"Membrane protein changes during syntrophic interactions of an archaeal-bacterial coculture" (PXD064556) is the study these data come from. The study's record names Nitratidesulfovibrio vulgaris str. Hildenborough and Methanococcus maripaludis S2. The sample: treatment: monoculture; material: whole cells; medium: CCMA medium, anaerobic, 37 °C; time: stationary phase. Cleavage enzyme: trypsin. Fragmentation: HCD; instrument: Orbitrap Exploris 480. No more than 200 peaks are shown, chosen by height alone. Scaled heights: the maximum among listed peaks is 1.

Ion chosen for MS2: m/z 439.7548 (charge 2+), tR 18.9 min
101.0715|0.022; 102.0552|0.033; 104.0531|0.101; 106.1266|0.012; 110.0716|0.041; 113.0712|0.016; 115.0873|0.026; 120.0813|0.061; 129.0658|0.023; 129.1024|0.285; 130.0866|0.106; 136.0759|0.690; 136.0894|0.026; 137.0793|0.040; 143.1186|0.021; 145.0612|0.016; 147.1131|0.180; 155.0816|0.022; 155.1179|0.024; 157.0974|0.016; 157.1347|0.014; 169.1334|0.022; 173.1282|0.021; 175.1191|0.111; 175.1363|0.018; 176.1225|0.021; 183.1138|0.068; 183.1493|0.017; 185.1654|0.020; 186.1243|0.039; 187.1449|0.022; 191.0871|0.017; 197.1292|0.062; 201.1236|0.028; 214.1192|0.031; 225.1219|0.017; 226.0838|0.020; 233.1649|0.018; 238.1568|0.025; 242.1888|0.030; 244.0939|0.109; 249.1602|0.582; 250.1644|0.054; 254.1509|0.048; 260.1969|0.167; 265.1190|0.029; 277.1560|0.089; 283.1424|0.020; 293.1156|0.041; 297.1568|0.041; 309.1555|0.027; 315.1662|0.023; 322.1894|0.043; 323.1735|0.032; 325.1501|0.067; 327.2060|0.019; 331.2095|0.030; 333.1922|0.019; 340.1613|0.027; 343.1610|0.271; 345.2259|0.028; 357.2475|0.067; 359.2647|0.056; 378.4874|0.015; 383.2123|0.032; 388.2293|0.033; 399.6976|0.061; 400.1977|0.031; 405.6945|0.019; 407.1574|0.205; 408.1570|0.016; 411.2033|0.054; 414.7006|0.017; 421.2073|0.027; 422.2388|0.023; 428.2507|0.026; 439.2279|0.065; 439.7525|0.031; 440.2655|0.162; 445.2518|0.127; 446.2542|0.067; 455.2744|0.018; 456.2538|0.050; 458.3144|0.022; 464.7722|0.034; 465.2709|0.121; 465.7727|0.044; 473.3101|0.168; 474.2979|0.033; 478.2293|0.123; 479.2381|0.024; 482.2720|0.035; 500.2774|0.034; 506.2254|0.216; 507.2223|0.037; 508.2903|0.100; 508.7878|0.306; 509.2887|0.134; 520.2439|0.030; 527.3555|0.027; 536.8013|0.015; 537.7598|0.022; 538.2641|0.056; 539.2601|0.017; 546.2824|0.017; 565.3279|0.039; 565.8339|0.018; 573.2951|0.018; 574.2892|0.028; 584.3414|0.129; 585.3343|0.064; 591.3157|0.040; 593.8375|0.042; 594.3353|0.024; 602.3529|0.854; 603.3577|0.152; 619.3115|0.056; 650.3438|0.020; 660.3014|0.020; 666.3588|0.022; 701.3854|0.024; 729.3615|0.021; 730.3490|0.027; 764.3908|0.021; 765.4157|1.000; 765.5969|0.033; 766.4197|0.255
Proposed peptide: LYENVIK
How sure: 99%
Other possibilities: -
Mods: none; Calculated monoisotopic mass: 877.4909 Da; Mass error: +4.7 ppm; Matched intensity: 62%; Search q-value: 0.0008; Neutral mass: 877.495 Da
Explained peaks: imm. E 102.06, y(1)-H2O 129.10, y(1)-NH3 130.09, imm. Y 136.08, imm. Y 13C 137.08, y(1) 147.11, internal NV-CO 186.12, internal NV 214.12, internal EN-H2O 226.08, y(2)-H2O 242.19, internal EN 244.09, a(2) 249.16, a(2) 13C 250.16, y(2) 260.20, internal YE-CO 265.12, b(2) 277.16, internal YE 293.12, internal ENV-H2O 325.15, internal NVI 327.21, internal ENV 343.16, y(3) 359.26, y(6)++ 383.21, internal YEN 407.16, internal YEN 13C 408.16, parent++ 439.75, y(4) 473.31, internal YENV 506.23, b(4) 520.24, y(5)-H2O 584.34, a(5) 591.32, y(5) 602.35, y(5) 13C 603.36, b(5) 619.31, y(6) 765.42, y(6) 13C 766.42